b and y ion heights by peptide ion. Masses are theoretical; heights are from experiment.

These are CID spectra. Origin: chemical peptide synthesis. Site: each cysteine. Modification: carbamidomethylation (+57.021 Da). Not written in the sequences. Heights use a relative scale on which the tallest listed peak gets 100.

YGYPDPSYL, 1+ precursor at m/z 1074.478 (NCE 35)
* 384.155[4] = b3
* 479.250[50] = y4
* 481.208[2] = b4
* 594.277[1] = y5
* 596.235[15] = b5
* 691.330[100] = y6
* 693.288[2] = b6
* 780.320[15] = b7
* 854.393[33] = y7
* 911.415[2] = y8
* 943.383[59] = b8

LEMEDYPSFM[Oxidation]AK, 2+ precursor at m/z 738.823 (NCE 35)
* 243.134[9] = b2
* 365.185[4] = y3
* 374.174[4] = b3
* 487.718[2] = y8(2+)
* 503.217[7] = b4
* 512.254[4] = y4
* 599.286[5] = y5
* 618.244[70] = b5
* 682.281[5] = y11(2+)
* 696.339[100] = y6
* 781.307[37] = b6
* 859.402[32] = y7
* 878.360[2] = b7
* 965.392[2] = b8
* 974.429[30] = y8
* 1103.471[20] = y9
* 1112.460[4] = b9
* 1234.512[28] = y10
* 1259.496[4] = b10
* 1330.533[3] = b11

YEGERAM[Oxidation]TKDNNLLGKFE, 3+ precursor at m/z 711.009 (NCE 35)
* 293.113[6] = b2
* 295.129[18] = y2
* 423.224[5] = y3
* 479.177[1] = b4
* 480.245[16] = y4
* 541.750[3] = b9(2+)
* 589.314[3] = y10(2+)
* 593.329[19] = y5
* 599.264[6] = b10(2+)
* 635.278[20] = b5
* 639.838[3] = y11(2+)
* 656.285[66] = b11(2+)
* 748.874[1] = y13(2+)
* 769.849[9] = b13(2+)
* 820.456[5] = y7
* 826.925[35] = y14(2+)
* 853.351[13] = b7
* 854.902[15] = b15(2+)
* 918.949[100] = b16(2+)
* 919.957[38] = y16(2+)
* 934.499[10] = y8
* 954.399[5] = b8
* 984.478[9] = y17(2+)
* 992.483[10] = b17(2+)
* 1049.526[8] = y9
* 1082.494[4] = b9
* 1197.521[3] = b10

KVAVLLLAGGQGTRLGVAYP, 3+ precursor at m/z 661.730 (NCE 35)
* 279.134[5] = y2
* 350.171[1] = y3
* 604.872[1] = b13(2+)
* 619.345[2] = y6
* 623.831[32] = y13(2+)
* 682.922[4] = b14(2+)
* 739.464[5] = b15(2+)
* 767.975[8] = b16(2+)
* 817.509[20] = b17(2+)
* 853.028[79] = b18(2+)
* 934.559[100] = b19(2+)

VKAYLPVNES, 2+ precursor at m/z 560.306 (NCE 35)
* 228.171[6] = b2
* 235.092[2] = y2
* 349.135[6] = y3
* 443.263[2] = b8(2+)
* 448.204[2] = y4
* 462.271[13] = b4
* 507.785[38] = b9(2+)
* 545.257[73] = y5
* 575.355[100] = b5
* 658.341[18] = y6
* 672.408[3] = b6
* 771.476[19] = b7
* 821.404[1] = y7
* 885.519[11] = b8
* 892.441[22] = y8
* 1014.562[3] = b9

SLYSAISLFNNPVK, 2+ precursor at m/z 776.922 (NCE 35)
* 343.234[21] = y3
* 364.187[4] = b3
* 451.219[2] = b4
* 457.277[18] = y4
* 459.756[1] = y8(2+)
* 522.256[13] = b5
* 571.320[38] = y5
* 635.340[32] = b6
* 676.864[29] = y12(2+)
* 718.388[92] = y6
* 722.372[16] = b7
* 831.472[38] = y7
* 835.456[15] = b8
* 918.504[100] = y8
* 982.524[16] = b9
* 1031.588[49] = y9
* 1096.567[15] = b10
* 1102.625[10] = y10
* 1189.658[14] = y11
* 1210.610[27] = b11
* 1352.721[4] = y12
* 1406.731[11] = b13

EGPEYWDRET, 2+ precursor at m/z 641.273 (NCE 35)
* 249.108[1] = y2
* 284.124[2] = b3
* 405.209[16] = y3
* 413.167[3] = b4
* 499.714[2] = y7(2+)
* 517.222[3] = b8(2+)
* 520.236[43] = y4
* 548.241[40] = y8(2+)
* 576.230[10] = b5
* 576.751[8] = y9(2+)
* 581.744[24] = b9(2+)
* 706.315[100] = y5
* 762.309[6] = b6
* 869.379[42] = y6
* 877.336[4] = b7
* 998.421[3] = y7
* 1033.437[5] = b8
* 1095.474[2] = y8
* 1162.480[2] = b9

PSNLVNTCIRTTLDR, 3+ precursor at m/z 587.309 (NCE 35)
* 175.119[3] = y1
* 185.092[3] = b2
* 299.135[11] = b3
* 381.217[2] = y6(2+)
* 412.219[12] = b4
* 437.759[2] = y7(2+)
* 511.287[6] = b5
* 517.774[6] = y8(2+)
* 568.298[9] = y9(2+)
* 578.301[9] = b10(2+)
* 605.325[2] = y5
* 625.330[36] = b6
* 674.854[58] = y11(2+)
* 679.348[2] = b12(2+)
* 731.396[36] = y12(2+)
* 788.417[100] = y13(2+)
* 793.404[13] = b14(2+)
* 831.933[73] = y14(2+)

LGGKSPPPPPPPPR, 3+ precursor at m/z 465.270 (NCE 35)
* 171.113[2] = b2
* 233.642[2] = y4(2+)
* 272.172[1] = y2
* 282.169[5] = y5(2+)
* 319.187[24] = b7(2+)
* 330.695[19] = y6(2+)
* 367.713[73] = b8(2+)
* 369.224[4] = y3
* 379.221[11] = y7(2+)
* 416.240[100] = b9(2+)
* 427.748[3] = y8(2+)
* 443.261[4] = b5
* 476.274[3] = y9(2+)
* 540.314[4] = b6
* 563.330[70] = y5
* 612.348[6] = y12(2+)
* 637.367[5] = b7
* 640.859[4] = y13(2+)
* 660.383[31] = y6
* 734.420[8] = b8
* 757.436[2] = y7
* 831.472[2] = b9

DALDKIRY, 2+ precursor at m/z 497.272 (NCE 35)
* 182.081[3] = y1
* 187.071[15] = b2
* 272.142[3] = b5(2+)
* 290.184[7] = y4(2+)
* 300.155[8] = b3
* 338.182[19] = y2
* 347.698[11] = y5(2+)
* 404.240[71] = y6(2+)
* 406.735[31] = b7(2+)
* 439.758[100] = y7(2+)
* 451.266[35] = y3
* 543.277[2] = b5
* 579.361[50] = y4
* 656.361[6] = b6
* 694.388[68] = y5
* 807.472[14] = y6
* 812.462[3] = b7

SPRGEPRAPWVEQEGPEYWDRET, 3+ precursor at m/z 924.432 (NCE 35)
* 341.193[3] = b3
* 390.709[4] = b7(2+)
* 398.215[2] = b4
* 405.209[15] = y3
* 426.228[1] = b8(2+)
* 499.714[10] = y7(2+)
* 520.236[3] = y4
* 527.257[30] = b5
* 548.241[1] = y8(2+)
* 567.794[2] = b10(2+)
* 576.751[2] = y9(2+)
* 617.328[3] = b11(2+)
* 624.310[4] = b6
* 641.273[3] = y10(2+)
* 681.849[10] = b12(2+)
* 705.302[1] = y11(2+)
* 706.315[7] = y5
* 745.879[4] = b13(2+)
* 769.823[2] = y12(2+)
* 780.411[1] = b7
* 810.400[32] = b14(2+)
* 819.358[2] = y13(2+)
* 838.911[10] = b15(2+)
* 851.448[6] = b8
* 869.379[17] = y6
* 887.437[7] = b16(2+)
* 912.397[4] = y14(2+)
* 951.958[15] = b17(2+)
* 960.924[1] = y15(2+)
* 998.421[4] = y7
* 1033.490[7] = b18(2+)
* 1074.493[2] = y17(2+)
* 1095.474[9] = y8
* 1123.019[100] = y18(2+)
* 1126.530[5] = b19(2+)
* 1134.580[3] = b10
* 1152.496[22] = y9
* 1184.043[58] = b20(2+)
* 1187.540[1] = y19(2+)
* 1216.051[7] = y20(2+)
* 1233.649[1] = b11
* 1281.538[4] = y10
* 1409.597[4] = y11
* 1538.639[3] = y12
* 1637.708[1] = y13

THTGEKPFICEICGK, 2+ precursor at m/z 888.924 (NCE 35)
* 340.162[14] = b3
* 364.165[14] = y3
* 397.183[2] = b4
* 477.249[11] = y4
* 506.267[6] = b9(2+)
* 526.226[22] = b5
* 586.282[3] = b10(2+)
* 606.292[7] = y5
* 626.315[2] = y10(2+)
* 650.803[5] = b11(2+)
* 654.321[28] = b6
* 690.836[2] = y11(2+)
* 707.345[7] = b12(2+)
* 719.347[3] = y12(2+)
* 751.373[2] = b7
* 766.322[28] = y6
* 769.871[59] = y13(2+)
* 787.361[10] = b13(2+)
* 815.871[10] = b14(2+)
* 838.400[10] = y14(2+)
* 879.406[53] = y7
* 898.442[3] = b8
* 1011.526[20] = b9
* 1026.475[4] = y8
* 1123.527[100] = y9
* 1171.556[5] = b10
* 1251.622[19] = y10
* 1300.599[11] = b11
* 1380.665[3] = y11
* 1413.683[22] = b12
* 1437.687[22] = y12
* 1538.734[18] = y13
* 1573.714[4] = b13
* 1630.735[3] = b14